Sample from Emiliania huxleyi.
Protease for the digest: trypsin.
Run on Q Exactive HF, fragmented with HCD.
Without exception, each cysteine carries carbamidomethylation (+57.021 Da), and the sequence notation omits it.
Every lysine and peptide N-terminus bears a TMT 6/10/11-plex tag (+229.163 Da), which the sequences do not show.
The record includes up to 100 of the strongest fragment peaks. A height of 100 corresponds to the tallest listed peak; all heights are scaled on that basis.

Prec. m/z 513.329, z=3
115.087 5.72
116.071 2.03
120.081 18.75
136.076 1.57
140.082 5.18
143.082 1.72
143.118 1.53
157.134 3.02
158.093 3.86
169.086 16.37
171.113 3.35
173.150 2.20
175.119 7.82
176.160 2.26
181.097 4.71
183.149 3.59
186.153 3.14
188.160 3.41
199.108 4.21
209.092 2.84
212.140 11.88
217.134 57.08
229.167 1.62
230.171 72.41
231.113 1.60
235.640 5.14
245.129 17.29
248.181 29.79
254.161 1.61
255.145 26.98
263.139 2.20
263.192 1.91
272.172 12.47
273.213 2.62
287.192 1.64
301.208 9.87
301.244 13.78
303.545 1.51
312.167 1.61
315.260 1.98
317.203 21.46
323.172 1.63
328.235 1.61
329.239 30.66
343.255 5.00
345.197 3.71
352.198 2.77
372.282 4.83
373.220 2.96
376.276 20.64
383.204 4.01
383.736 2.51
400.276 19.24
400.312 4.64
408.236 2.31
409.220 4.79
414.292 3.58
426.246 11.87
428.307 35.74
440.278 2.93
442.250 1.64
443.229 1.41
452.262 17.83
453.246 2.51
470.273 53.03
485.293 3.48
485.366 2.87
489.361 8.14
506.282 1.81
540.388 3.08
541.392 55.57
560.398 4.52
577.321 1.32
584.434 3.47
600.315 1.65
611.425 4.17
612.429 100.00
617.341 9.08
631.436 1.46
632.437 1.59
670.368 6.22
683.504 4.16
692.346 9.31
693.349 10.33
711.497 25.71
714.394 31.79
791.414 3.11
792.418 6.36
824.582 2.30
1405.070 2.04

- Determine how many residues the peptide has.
  12 residues long.

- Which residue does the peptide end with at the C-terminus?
  Arginine, written R.

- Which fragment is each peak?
  * 175.12 = y1 +R
* 272.17 = y2 +P
* 373.22 = y3 +T
* 470.27 = y4 +P
* 235.64 = y4++
* 617.34 = y5 +F
* 714.39 = y6 +P
* 329.24 = b1 +V
* 428.31 = b2 +V
* 541.39 = b3 +L
* 612.43 = b4 +A
* 711.50 = b5 +V
* 824.58 = b6 +L
* 158.09 = y1-NH3
* 254.16 = y2-H2O
* 255.15 = y2-NH3
* 452.26 = y4-H2O
* 453.25 = y4-NH3
* 600.32 = y5-NH3
* 301.24 = a1
* 400.31 = a2
* 584.43 = a4
* 683.50 = a5
* 143.12 = int AV-CO
* 171.11 = int AV
* 181.10 = int PT-H2O
* 199.11 = int PT
* 217.13 = int PF-CO
* 245.13 = int PF
* 443.23 = int PFPT
* 120.08 = imm(F)
* 230.17 = cleaved tag

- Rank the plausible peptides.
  {"VVLAVLPFPTPR": 0.99}
Probable co-eluting peptide: EFADVLAALK (3+, m/z 512.31): y1 376.28, y2 489.36, b2 506.28, y3 560.40, b3 577.32, y4 631.44, b4 692.35, b5 791.41